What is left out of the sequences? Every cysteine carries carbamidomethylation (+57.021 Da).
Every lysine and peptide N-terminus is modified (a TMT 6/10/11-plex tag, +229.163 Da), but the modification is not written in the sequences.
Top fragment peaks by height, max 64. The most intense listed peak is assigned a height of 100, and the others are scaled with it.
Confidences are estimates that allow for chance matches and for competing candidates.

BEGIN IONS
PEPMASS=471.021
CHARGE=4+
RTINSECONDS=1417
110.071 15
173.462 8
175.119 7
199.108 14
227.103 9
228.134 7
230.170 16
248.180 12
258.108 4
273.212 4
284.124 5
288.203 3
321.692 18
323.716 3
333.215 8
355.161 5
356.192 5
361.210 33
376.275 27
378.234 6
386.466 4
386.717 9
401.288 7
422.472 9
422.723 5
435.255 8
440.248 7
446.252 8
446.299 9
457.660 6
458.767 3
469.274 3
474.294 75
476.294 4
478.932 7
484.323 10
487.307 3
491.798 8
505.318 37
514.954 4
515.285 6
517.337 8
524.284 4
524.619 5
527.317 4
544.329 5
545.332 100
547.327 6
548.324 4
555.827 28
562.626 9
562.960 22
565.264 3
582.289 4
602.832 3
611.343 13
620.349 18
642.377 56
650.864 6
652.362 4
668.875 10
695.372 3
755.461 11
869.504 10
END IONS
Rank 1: MLAPEGALNIHEK
Probability correct: 99%
Modifications: only the fixed ones | Theoretical neutral mass: 1880.0595 Da | Bond coverage: 12 of 12 | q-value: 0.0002 | From protein: Phosphatidylinositol transfer protein alpha isoform (PITPNA, Q00169) | Residues: 74-86 | Species: Homo sapiens | Order taken from the database: none
Peak annotations: 376.275: y1 | 505.318: y2 | 321.692: y3++ | 755.461: y4 | 378.234: y4++ | 869.504: y5 | 435.255: y5++ | 491.798: y6++ | 527.317: y7++ | 555.827: y8++ | 620.349: y9++ | 668.875: y10++ | 446.252: y10+++ | 361.210: b1 | 474.294: b2 | 545.332: b3 | 487.307: y2-H2O | 611.343: y9-H2O++ | 333.215: a1 | 446.299: a2 | 517.337: a3 | 199.108: internal-PE-CO | 227.103: internal-PE | 228.134: internal-LN | 258.108: internal-EGA | 284.124: internal-PEG | 355.161: internal-APEG | 356.192: internal-GALN | 582.289: internal-PEGALN | 110.071: imm. H | 230.170: cleaved tag

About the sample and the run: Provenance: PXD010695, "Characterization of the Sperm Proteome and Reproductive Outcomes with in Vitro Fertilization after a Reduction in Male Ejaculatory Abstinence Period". Species: Homo sapiens. Sample conditions: material: sperm from semen; clinical group: normal. Digested with trypsin. Spectra from Orbitrap Fusion, fragmentation method HCD.